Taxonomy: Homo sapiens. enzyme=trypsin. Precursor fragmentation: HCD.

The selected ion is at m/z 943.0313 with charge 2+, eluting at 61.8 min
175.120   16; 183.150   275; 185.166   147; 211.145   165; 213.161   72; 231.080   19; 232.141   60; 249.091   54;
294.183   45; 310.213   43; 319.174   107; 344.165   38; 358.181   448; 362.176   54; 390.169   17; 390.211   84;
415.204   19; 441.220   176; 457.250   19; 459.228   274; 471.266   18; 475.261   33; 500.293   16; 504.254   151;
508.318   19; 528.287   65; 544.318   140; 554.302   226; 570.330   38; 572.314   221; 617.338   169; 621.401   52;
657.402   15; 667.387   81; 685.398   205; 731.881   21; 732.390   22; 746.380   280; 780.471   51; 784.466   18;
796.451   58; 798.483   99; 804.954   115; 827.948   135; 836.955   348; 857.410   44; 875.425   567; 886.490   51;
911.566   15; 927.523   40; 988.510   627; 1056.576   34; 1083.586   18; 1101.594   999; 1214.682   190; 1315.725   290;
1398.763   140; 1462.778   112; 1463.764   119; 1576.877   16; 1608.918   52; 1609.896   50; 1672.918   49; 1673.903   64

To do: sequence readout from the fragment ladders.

The precursor, m/z 943.0313 with charge state 2+, has neutral mass 1884.048 Da.

y series | from C-terminus | start H2O + H+ (19.018):
y1 175.120: +156.102 = R
y2 232.141: +57.021 = G
y3 319.174: +87.033 = S
y4 390.211: +71.037 = A
y5 504.254: +114.043 = N
y6 617.338: +113.084 = L/I
y7 746.380: +129.042 = E
y8 875.425: +129.045 = E
y9 988.510: +113.085 = L/I
y10 1101.594: +113.084 = L/I
y11 1214.682: +113.088 = L/I
y12 1315.725: +101.043 = T
y13 1462.778: +147.053 = M(+15.99)
y15 1672.918: +210.140 = a mass that would fit L/I + P
From the end of the y ladder to the whole peptide (MH+): 212.14 = a mass that would fit L/I + V

Here is the b series, read from the N-terminus and starting from a proton (1.007):
b2 213.161: +212.154 = a mass that would fit L/I + V
b3 310.213: +97.052 = P
b5 570.330: +260.117 = a mass that would fit L/I + M(+15.99), or P + Y
b7 784.466: +214.136 = a mass that would fit L/I + T

Between the cleavages of b 310.213 and y 1462.778, by the precursor mass: 113.07 = L/I

Together the steps give {212.154}PLM[+15.9949]TLLLEELNASGR, with each open stretch written as its mass. Leu and Ile weigh the same, so both are written L.

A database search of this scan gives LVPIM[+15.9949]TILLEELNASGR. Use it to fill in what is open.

Gap 212.154 -> LV (212.152)
The whole peptide comes to 1884.039 Da, against 1884.048 measured.

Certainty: 99%
Assignments: 175.120 is y1, 232.141 is y2, 319.174 is y3, 390.211 is y4, 504.254 is y5, 617.338 is y6, 746.380 is y7, 875.425 is y8, 988.510 is y9, 1101.594 is y10, 1214.682 is y11, 1315.725 is y12, 1462.778 is y13, 731.881 is y13++, 1672.918 is y15, 836.955 is y15++, 886.490 is y16++, 213.161 is b2, 310.213 is b3, 570.330 is b5, 784.466 is b7, 857.410 is y8-H2O, 1083.586 is y10-H2O, 1398.763 is y13-CH4SO, 804.954 is y15-CH4SO++, 827.948 is y15-H2O++, 185.166 is a2, 183.150 is int. PI-CO, 211.145 is int. PI, 231.080 is int. M[+15.9949]T-H2O, 249.091 is int. M[+15.9949]T, 344.165 is int. IM[+15.9949]T-H2O, 358.181 is int. PIM[+15.9949], 362.176 is int. IM[+15.9949]T, 457.250 is int. VPIM[+15.9949], 459.228 is int. PIM[+15.9949]T, 475.261 is int. IM[+15.9949]TI, 572.314 is int. PIM[+15.9949]TI, 685.398 is int. PIM[+15.9949]TIL